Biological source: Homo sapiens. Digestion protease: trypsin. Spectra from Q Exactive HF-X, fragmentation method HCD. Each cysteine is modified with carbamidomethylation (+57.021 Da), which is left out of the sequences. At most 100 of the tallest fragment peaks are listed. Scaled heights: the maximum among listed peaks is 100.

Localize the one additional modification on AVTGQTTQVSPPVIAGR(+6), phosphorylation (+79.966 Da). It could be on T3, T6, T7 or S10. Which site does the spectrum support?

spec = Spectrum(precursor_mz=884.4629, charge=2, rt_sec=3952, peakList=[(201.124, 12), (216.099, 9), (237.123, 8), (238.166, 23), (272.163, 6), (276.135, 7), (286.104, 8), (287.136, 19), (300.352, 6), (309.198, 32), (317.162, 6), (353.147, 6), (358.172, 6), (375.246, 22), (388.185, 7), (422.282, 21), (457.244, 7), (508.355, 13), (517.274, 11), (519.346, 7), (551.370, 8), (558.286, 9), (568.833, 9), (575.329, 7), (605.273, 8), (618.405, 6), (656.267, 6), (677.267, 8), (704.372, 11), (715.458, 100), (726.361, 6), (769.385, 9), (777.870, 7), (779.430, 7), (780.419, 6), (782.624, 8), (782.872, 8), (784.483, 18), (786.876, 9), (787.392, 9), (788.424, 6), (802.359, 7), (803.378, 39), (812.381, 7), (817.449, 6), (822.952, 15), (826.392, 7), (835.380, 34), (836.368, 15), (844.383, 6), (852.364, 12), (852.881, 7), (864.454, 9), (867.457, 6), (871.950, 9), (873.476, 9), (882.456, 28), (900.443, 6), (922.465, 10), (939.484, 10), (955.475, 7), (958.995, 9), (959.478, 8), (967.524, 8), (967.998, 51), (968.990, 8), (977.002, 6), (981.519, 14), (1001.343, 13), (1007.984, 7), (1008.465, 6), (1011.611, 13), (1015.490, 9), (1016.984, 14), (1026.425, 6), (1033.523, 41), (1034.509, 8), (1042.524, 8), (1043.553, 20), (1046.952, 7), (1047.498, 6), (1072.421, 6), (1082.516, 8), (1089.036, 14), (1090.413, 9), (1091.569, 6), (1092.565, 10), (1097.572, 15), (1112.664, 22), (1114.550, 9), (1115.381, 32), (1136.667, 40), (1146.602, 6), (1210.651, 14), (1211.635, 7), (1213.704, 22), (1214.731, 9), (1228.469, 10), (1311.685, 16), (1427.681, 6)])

The site of modification is S10; the peptide is AVTGQTTQVS(ph)PPVIAGR(+6). Checked against b8 at 787.392, y8 at 882.456 and y9 at 981.519: S10 fits, no fit for T7. The fragment evidence, y8 at 882.456, y9 at 981.519 and y11 at 1210.651, agrees with S10 but not with T6. Placement on S10 fits y8 at 882.456, y11 at 1210.651 and y12 at 1311.685; placement on T3 does not.

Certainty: secure, 99%
Annotated peaks: b3 (272.163) | int TGQ (287.136) | y3 (309.198) | int TGQT (388.185) | y4 (422.282) | b5 (457.244) | b6 (558.286) | y6 (618.405) | y7 (715.458) | b8-H2O (769.385) | y8-H3PO4 (784.483) | b8 (787.392) | y8-H2O (864.454) | y8 (882.456) | b10-H3PO4 (955.475) | y9 (981.519) | y10-H3PO4 (1011.611) | y10-H2O (1091.569) | y10-NH3 (1092.565) | y11-H3PO4 (1112.664) | y11 (1210.651) | y12-H3PO4 (1213.704) | y12 (1311.685)